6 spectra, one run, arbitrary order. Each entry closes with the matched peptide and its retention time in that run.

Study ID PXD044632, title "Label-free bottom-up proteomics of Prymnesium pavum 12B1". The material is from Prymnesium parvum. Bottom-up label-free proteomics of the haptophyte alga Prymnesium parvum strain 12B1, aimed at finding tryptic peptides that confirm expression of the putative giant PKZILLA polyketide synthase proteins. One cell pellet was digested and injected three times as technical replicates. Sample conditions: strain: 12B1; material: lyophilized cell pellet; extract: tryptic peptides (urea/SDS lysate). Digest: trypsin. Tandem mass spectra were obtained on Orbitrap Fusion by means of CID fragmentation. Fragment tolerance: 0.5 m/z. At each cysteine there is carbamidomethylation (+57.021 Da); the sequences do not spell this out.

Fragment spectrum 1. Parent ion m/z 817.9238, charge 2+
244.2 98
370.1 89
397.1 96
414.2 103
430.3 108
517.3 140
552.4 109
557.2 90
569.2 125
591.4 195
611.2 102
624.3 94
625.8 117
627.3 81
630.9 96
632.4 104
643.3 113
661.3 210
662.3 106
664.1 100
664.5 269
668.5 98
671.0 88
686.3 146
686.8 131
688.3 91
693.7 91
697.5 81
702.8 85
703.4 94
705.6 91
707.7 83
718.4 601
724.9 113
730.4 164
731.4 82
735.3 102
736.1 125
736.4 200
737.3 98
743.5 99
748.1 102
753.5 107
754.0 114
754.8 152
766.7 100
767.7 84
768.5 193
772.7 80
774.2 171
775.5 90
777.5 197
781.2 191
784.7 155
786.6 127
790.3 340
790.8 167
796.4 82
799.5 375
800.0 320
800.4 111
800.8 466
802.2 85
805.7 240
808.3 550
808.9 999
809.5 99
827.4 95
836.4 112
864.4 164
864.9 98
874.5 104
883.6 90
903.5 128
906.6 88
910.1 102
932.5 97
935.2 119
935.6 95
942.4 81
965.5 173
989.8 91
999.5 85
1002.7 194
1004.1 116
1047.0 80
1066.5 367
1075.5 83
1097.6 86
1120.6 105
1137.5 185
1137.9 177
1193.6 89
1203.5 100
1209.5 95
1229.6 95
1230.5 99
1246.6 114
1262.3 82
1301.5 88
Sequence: AGAPNSATTSIFSGVVR
Estimated probability: 99%
Fragment matches:
430.3 → y4
517.3 → y5
552.4 → b7-NH3
569.2 → b7
664.5 → y6
718.4 → y14++
753.5 → b9-H2O
777.5 → y7
808.9 → precursor-H2O++
864.4 → y8
965.5 → y9
1066.5 → y10
1137.5 → y11
Eluted at 84.2 min

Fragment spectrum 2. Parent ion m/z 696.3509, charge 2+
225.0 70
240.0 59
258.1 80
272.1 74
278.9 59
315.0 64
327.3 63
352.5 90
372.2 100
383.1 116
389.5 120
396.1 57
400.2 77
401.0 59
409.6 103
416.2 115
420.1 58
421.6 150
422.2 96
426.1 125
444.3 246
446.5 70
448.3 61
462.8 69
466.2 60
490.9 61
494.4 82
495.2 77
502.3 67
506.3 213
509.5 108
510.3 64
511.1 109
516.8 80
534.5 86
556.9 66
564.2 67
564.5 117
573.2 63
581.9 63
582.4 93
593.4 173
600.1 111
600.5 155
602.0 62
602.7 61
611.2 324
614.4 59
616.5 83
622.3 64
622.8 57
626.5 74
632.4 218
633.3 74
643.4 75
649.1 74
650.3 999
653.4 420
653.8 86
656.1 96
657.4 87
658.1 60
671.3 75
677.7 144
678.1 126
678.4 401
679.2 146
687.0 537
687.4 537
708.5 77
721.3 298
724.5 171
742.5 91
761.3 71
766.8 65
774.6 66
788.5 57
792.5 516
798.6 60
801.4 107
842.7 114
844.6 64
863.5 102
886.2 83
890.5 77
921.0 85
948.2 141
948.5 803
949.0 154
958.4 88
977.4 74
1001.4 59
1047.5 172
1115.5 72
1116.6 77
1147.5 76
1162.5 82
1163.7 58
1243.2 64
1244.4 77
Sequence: VASSVGVAAGSTEEK
Estimated probability: 99%
Fragment matches:
258.1 → b3
327.3 → b4-H2O
416.2 → a5
444.3 → b5
506.3 → y4
582.4 → b7-H2O
593.4 → y5
600.5 → b7
611.2 → y13++
632.4 → y6-H2O
650.3 → y6
653.4 → b8-H2O
671.3 → b8
687.4 → precursor-H2O++
721.3 → y7
724.5 → b9-H2O
742.5 → b9
792.5 → y8
948.5 → y10
1047.5 → y11
Eluted at 31.1 min

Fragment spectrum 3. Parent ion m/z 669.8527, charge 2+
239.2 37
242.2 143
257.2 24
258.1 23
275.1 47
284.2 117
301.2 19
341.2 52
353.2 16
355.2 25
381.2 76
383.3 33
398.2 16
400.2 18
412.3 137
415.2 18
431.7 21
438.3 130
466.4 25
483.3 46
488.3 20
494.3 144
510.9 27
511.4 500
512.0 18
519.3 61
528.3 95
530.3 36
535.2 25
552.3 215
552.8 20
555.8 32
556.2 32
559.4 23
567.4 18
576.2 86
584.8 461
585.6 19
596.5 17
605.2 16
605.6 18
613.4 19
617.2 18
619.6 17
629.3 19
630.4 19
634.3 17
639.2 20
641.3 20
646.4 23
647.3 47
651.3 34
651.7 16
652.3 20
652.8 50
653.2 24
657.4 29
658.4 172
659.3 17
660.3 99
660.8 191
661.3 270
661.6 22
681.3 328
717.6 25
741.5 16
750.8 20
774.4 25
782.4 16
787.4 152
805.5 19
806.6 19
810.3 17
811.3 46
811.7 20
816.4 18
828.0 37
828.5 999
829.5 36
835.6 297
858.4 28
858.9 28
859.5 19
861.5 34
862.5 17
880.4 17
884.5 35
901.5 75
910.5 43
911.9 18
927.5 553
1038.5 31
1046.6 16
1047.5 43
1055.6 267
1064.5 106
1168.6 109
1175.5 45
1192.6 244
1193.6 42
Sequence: AVLQVFENYQK
Estimated probability: 99%
Fragment matches:
257.2 → y2-H2O
275.1 → y2
284.2 → b3
341.2 → y5++
412.3 → b4
438.3 → y3
483.3 → a5
494.3 → b5-NH3
511.4 → b5
528.3 → y8++
535.2 → y4-NH3
552.3 → y4
584.8 → y9++
641.3 → b6-NH3
658.4 → b6
659.3 → b6 isotope
660.8 → precursor-H2O++
681.3 → y5
787.4 → b7
811.3 → y6-NH3
828.5 → y6
829.5 → y6 isotope
884.5 → b8-NH3
901.5 → b8
910.5 → y7-NH3
927.5 → y7
1038.5 → y8-NH3
1047.5 → b9-NH3
1055.6 → y8
1064.5 → b9
1168.6 → y9
1192.6 → b10
1193.6 → b10 isotope
Eluted at 84.4 min

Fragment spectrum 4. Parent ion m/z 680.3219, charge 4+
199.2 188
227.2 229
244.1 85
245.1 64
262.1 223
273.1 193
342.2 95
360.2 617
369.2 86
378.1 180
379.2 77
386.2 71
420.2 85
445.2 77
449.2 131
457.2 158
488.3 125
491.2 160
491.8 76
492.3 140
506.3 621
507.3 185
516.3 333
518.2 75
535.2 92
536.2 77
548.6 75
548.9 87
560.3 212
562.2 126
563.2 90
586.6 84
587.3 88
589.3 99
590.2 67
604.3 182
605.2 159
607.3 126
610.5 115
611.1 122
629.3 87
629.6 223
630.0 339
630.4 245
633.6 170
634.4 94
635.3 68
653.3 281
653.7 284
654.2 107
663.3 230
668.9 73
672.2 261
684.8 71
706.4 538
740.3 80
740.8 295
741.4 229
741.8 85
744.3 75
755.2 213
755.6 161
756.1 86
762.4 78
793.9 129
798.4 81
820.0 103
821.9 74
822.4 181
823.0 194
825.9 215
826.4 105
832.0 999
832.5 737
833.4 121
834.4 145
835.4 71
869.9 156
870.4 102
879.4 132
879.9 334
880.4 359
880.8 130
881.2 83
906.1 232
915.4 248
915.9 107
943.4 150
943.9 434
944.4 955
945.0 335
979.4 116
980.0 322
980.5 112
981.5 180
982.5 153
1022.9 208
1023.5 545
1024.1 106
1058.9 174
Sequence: IIDDFASAGADYITFHPEATGHVDR
Estimated probability: 99%
Fragment matches:
199.2 → a2
227.2 → b2
342.2 → b3
457.2 → b4
548.6 → y14+++
604.3 → b5
740.3 → y13++
744.3 → b7-H2O
762.4 → b7
821.9 → y14++
879.9 → y15++
943.9 → y17++
981.5 → y9
Eluted at 92.3 min

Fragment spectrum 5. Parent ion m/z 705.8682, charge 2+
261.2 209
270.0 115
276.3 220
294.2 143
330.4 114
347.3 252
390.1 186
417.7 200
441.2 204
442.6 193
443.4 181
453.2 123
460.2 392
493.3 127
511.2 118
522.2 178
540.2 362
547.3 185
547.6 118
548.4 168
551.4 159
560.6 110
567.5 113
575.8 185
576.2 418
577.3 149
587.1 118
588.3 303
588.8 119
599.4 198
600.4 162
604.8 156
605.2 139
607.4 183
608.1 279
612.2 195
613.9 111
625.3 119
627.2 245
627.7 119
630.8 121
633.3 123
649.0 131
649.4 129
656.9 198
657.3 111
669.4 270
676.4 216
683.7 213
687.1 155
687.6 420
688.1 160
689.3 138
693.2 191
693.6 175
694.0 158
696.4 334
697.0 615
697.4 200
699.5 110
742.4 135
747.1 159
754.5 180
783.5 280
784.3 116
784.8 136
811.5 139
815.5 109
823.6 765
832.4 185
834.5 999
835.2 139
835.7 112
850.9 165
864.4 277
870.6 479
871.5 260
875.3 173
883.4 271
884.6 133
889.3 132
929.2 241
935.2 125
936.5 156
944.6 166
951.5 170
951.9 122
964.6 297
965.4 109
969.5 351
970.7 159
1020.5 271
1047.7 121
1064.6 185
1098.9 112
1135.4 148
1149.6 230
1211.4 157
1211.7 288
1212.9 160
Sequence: AFQQIFESIATR
Estimated probability: 99%
Fragment matches:
276.3 → y2
347.3 → y3 or b3
460.2 → y4
547.3 → y5
588.3 → b5
676.4 → y6
697.0 → precursor-H2O++
823.6 → y7
864.4 → b7
936.5 → y8
951.5 → b8
1047.7 → b9-NH3 or y9-NH3
1064.6 → b9 or y9
Eluted at 103.4 min

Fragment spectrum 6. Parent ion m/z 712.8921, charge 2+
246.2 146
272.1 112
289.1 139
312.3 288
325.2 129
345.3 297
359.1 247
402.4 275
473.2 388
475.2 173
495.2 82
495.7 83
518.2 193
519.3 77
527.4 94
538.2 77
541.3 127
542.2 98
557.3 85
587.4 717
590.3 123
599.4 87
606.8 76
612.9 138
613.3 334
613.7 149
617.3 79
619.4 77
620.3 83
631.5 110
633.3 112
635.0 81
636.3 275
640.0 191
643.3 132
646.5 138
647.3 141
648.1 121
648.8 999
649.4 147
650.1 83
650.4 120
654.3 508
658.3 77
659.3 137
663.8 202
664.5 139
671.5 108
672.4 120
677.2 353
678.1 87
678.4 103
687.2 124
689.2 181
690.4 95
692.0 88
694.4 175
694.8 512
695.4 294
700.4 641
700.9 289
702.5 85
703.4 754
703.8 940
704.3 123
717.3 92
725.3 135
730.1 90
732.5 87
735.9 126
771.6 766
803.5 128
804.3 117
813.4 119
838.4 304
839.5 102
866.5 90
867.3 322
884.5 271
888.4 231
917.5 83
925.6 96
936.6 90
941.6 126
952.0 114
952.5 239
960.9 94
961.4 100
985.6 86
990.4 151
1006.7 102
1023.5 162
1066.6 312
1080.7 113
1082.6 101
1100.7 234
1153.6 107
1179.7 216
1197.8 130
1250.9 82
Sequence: GAPVDTLALNAGVAR
Estimated probability: 99%
Fragment matches:
246.2 → y2
325.2 → b4
345.3 → y3
402.4 → y4
473.2 → y5
541.3 → b6
587.4 → y6
636.3 → b7-H2O
648.8 → y13++
654.3 → b7
700.4 → y7
703.8 → precursor-H2O++
725.3 → b8
771.6 → y8
838.4 → b9
839.5 → b9 isotope
884.5 → y9
952.5 → b10
985.6 → y10
1023.5 → b11
1080.7 → b12
1100.7 → y11
1179.7 → b13
1250.9 → b14
Eluted at 76.2 min